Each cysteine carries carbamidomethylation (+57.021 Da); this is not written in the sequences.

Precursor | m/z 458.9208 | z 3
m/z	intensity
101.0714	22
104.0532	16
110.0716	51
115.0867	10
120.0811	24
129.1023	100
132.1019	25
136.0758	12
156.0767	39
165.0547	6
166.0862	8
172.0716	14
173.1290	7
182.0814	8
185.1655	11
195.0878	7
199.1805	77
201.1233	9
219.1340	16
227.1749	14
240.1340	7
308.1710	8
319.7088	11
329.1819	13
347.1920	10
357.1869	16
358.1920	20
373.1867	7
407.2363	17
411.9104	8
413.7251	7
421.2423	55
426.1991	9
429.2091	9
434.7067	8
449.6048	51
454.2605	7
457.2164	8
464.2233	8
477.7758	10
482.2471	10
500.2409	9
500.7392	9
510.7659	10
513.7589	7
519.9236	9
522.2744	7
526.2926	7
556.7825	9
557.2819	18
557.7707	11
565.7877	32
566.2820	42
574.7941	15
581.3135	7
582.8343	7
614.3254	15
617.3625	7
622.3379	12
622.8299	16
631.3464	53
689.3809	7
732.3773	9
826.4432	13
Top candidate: LLQGHHDKVQSL, probability 0.99
Modifications: none | Formula: C60H99N19O18 | Intensity explained: 35% | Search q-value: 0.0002 | Source protein: WD repeat and FYVE domain-containing protein 1 (WDFY1, Q8IWB7) | Precursor neutral mass: 1373.741 Da | Order not fixed by the main ion series: G4-H5, D7-V9
Peak identities: 101.07 -> immonium Q, 110.07 -> immonium H, 132.10 -> y(1), 199.18 -> a(2), 201.12 -> y(2)-H2O, 219.13 -> y(2), 227.17 -> b(2), 329.18 -> y(3)-H2O, 347.19 -> y(3), 413.73 -> y(7) 2+, 510.77 -> y(9) 2+, 565.79 -> y(10)-H2O 2+, 566.28 -> y(10)-NH3 2+, 574.79 -> y(10) 2+, 622.34 -> b(11) 2+, 622.83 -> y(11)-NH3 2+, 689.38 -> y(6), 826.44 -> y(7)

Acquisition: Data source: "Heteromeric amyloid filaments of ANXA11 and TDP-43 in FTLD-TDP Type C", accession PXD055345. Source organism: Homo sapiens. Recorded for this sample: material: prefrontal cortex, sarkosyl-insoluble filament extract; clinical group: FTLD-TDP type C; extract: sarkosyl-insoluble, chymotrypsin digest; fraction: 4. Peptides were produced with chymotrypsin as the protease. Spectra were acquired by HCD fragmentation; the instrument was Q Exactive Plus.